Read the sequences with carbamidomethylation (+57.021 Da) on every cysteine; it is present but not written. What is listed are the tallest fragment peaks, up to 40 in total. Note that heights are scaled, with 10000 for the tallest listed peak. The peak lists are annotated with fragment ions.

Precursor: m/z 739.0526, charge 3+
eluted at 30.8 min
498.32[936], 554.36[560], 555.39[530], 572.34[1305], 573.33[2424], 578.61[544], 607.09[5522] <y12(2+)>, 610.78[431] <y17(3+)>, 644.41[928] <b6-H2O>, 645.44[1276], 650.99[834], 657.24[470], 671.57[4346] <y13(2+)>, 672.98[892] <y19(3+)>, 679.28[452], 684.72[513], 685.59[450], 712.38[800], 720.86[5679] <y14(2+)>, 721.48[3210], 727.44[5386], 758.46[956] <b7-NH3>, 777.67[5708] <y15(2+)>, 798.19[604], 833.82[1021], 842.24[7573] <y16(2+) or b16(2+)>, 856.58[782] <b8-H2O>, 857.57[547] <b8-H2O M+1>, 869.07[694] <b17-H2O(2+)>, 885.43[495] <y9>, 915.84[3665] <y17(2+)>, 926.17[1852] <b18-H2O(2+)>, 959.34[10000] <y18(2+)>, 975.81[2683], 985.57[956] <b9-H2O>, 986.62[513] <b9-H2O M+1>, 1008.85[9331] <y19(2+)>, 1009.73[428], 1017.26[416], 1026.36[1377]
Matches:
1) QAVSFEIVEGNRGPQAANVTK - 0.99
Precursor mass error: -1.5 ppm | Share of listed intensity explained: 70% | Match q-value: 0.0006 | Species: Bacillus subtilis | Cleavage: one end was not made by the enzyme

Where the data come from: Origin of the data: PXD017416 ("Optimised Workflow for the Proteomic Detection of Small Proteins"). The sample under study is from Bacillus subtilis subsp. subtilis str. 168. Sample conditions: strain: 168 trp+; material: cells (intracellular proteins); extract: Lys-C digest; method: LTQ Orbitrap Elite, CID. Acquired with CID fragmentation. Fragment masses are of low resolution, good to about 0.5 m/z.